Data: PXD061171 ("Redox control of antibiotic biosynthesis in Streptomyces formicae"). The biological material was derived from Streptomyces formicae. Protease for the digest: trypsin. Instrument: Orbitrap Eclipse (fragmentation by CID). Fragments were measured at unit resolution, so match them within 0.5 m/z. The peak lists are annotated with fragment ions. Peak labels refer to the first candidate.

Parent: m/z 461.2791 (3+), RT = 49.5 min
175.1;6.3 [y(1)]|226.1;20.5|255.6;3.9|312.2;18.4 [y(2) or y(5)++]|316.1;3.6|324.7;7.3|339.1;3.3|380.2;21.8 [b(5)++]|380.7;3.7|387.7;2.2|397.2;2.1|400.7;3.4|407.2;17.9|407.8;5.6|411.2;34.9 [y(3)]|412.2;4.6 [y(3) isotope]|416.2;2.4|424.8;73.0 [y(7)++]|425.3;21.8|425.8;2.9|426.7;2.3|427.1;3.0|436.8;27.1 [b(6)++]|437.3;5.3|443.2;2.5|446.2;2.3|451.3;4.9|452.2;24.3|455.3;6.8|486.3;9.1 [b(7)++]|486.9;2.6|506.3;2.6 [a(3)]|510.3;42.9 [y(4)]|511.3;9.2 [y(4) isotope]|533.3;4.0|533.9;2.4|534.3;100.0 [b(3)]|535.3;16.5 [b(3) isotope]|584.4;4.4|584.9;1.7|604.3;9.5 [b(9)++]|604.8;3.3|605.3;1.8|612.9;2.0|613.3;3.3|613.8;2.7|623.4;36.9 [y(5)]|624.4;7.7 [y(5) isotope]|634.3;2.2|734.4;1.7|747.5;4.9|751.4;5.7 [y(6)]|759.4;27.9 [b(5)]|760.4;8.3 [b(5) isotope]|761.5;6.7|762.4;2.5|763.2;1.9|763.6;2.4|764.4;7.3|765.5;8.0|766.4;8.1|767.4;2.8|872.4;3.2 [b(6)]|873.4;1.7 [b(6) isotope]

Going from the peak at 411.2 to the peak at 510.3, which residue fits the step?
Difference 99.1, in line with valine (V) (residue mass 99.1).

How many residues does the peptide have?
Residue count: 10.

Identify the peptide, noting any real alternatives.
[+304.2071]-TGAPQLVVHR, probability 99%

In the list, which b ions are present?
b3, b5, b6, b7 and b9.

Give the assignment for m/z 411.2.
Peak at m/z 411.2, assigned y(3): the last 3 residues (VHR), charge 1+.